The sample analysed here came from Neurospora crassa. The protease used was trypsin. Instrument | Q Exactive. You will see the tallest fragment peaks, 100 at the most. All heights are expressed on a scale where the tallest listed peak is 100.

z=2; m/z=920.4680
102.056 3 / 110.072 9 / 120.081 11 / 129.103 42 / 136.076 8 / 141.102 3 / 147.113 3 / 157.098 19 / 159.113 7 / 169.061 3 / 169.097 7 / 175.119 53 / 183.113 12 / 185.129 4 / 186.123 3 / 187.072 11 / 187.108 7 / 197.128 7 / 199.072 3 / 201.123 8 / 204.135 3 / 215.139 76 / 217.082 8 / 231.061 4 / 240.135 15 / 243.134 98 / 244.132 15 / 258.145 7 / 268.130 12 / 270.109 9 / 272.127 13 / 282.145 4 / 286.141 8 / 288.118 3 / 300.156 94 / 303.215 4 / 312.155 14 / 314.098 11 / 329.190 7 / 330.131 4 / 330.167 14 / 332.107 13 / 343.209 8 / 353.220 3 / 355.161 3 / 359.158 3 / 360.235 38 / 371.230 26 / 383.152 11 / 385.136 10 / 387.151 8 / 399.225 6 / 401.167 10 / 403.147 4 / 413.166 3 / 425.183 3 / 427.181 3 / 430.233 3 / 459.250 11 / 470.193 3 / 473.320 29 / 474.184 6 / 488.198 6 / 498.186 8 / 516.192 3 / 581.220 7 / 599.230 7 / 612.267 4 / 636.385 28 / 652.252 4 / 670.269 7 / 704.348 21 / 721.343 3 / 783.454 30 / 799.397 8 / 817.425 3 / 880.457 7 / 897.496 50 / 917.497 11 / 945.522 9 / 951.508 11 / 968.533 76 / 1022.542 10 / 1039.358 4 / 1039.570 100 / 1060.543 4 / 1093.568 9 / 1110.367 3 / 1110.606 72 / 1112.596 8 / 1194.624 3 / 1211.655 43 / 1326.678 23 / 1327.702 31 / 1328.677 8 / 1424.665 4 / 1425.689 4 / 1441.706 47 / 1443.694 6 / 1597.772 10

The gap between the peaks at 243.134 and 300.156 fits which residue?
Between the peaks lies a gap of 57.022, matching glycine (G), for which the residue mass is 57.021.

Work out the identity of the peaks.
175.12 y1+, 303.22 y2+, 360.24 y3+, 473.32 y4+, 636.39 y5+, 783.45 y6+, 897.50 y7+, 968.53 y8+, 1039.57 y9+, 1110.61 y10+, 1211.66 y11+, 1326.68 y12+, 1441.71 y13+, 799.40 y15++, 243.13 b2+, 300.16 b3+, 399.23 b4+, 343.21 y3-NH3+, 951.51 y8-NH3+, 1022.54 y9-NH3+, 1093.57 y10-NH3+, 1194.62 y11-NH3+, 282.15 b3-H2O+, 215.14 a2+, 371.23 a4+, 129.10 int. GV-CO, 157.10 int. GV, 169.06 int. EG-H2O, 186.12 int. GK, 187.07 int. EG, 199.07 int. DT-H2O, 217.08 int. DT, 231.06 int. DD, 268.13 int. EGV-H2O, 270.11 int. DTA-H2O, 272.13 int. GVD, 286.14 int. EGV, 288.12 int. DTA, 314.10 int. DDT-H2O, 330.13 int. VDD, 332.11 int. DDT, 359.16 int. DTAA, 387.15 int. GVDD, 401.17 int. EGVD, 403.15 int. DDTA, 425.18 int. NFY, 102.06 imm. E, 120.08 imm. F, 136.08 imm. Y

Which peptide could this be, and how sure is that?
  IEGVDDTAAANFYLGKR 0.99

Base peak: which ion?
m/z 1039.570 = y9+; the last 9 residues (AANFYLGKR), charge 1+.